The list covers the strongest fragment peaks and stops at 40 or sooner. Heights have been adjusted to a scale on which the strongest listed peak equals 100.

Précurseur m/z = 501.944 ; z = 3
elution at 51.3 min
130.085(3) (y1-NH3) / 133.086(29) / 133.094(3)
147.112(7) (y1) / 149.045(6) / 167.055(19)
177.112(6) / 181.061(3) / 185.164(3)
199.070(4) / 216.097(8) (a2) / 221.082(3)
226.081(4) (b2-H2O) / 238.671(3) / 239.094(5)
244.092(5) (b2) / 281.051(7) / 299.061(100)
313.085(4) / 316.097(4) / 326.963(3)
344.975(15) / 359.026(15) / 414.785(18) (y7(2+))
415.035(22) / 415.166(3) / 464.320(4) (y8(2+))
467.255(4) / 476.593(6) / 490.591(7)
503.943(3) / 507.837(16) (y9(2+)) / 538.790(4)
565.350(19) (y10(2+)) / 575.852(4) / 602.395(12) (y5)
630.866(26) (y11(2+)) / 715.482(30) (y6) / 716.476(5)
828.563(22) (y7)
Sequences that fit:
* NEMDSVIISRIVK (prob. 99%)
Modifications: none
Bond coverage: 8 of 12
From protein: Protein PALS1 (PALS1, Q8N3R9)
Position in protein: 273-285
Protein's organism: Homo sapiens

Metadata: Sample source (organism): Homo sapiens. The protease used was trypsin. For these spectra the fragmentation method was HCD.